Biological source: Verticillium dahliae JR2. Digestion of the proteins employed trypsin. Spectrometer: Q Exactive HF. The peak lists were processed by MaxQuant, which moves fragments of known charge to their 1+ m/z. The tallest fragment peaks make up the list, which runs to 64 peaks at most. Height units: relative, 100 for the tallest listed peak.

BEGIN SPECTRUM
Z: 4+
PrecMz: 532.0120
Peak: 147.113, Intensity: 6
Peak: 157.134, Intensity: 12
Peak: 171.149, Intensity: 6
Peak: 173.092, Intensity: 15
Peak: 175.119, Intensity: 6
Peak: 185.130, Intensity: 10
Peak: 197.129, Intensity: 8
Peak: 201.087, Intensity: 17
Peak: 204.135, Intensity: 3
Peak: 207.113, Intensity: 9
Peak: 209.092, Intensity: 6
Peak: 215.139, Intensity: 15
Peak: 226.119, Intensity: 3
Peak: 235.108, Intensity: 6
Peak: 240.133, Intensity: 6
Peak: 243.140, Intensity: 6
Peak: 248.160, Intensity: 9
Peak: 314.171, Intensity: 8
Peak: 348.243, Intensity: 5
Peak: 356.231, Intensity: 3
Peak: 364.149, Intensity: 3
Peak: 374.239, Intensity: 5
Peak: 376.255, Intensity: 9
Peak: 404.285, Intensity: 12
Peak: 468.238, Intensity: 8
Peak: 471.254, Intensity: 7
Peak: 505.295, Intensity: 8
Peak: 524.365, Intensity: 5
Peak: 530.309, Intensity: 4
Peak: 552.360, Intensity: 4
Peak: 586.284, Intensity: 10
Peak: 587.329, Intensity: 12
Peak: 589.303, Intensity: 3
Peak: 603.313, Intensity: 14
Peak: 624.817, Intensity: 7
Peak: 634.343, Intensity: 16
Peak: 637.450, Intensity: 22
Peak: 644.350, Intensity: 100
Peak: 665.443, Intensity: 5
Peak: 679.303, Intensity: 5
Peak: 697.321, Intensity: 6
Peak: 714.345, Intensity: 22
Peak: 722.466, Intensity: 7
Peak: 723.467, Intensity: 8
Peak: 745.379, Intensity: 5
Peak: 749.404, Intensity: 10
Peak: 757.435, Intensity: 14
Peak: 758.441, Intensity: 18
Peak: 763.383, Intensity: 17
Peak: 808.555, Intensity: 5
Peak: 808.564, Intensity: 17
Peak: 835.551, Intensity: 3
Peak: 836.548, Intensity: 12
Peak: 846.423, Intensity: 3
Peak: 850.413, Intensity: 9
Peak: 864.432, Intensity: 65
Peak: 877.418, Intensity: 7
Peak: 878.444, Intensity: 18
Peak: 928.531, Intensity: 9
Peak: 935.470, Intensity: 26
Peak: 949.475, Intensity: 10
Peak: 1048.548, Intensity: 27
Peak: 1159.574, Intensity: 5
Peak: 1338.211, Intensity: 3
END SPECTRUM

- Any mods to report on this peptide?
  No reportable modification.

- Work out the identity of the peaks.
  y1 +K 147.113, y2 +T 248.160, y3 +K 376.255, y4 +E 505.295, y5 +E 634.343, y6 +E 763.383, y7 +T 864.432, y8 +A 935.470, y8++ 468.238, y9 +L 1048.548, y10++ +E 589.303, y11++ +A 624.817, b3 +NKL 356.231, b4 +D 471.254, b5 +D 586.284, b6 +Q 714.345, b7 +Y 877.418, y6-H2O 745.379, y7-H2O 846.423, y10-H2O 1159.574, b2-NH3 226.119, b6-NH3 697.321, internal-AEL 314.171, internal-YAE 364.149

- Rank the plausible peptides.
  NKLDDQYAELATEEEKTK (almost certain, 99%)